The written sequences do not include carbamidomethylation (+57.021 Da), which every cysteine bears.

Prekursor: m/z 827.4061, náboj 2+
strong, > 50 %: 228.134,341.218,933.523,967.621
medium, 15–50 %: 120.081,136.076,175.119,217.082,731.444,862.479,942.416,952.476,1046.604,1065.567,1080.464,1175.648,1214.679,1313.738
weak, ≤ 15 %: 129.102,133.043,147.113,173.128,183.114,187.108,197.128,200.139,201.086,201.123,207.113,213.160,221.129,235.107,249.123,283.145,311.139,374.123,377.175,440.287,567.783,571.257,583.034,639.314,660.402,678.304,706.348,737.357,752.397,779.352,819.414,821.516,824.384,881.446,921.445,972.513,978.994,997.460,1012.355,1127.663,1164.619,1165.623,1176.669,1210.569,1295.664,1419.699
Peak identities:
m/z 136.076: imm(Y)
m/z 175.119: y1
m/z 377.175: y3
m/z 571.257: b6-H2O
m/z 639.314: y5
m/z 752.397: y6
m/z 881.446: y7
m/z 952.476: y8
m/z 1065.567: y9
m/z 1164.619: y10
m/z 1165.623: y10 isotope
m/z 1295.664: y11
Likeliest peptide: GTAEMVLAELYVSDR
How sure: 90%
Modified residues: none; Calculated monoisotopic mass: 1652.8080 Da; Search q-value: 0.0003; Protein match: Asparagine--tRNA ligase, cytoplasmic (Nars1, Q8BP47); Protein's organism: Mus musculus; Neutral mass: 1652.798 Da

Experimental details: The sample was sourced from Mus musculus. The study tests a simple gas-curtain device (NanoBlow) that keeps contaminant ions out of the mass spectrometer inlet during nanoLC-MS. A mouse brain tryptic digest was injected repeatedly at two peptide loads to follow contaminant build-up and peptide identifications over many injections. Sample conditions: material: brain tryptic digest; dose: 100 ng peptide injected. Digestion of the proteins employed trypsin. MS instrument: Q Exactive | fragmentation: HCD.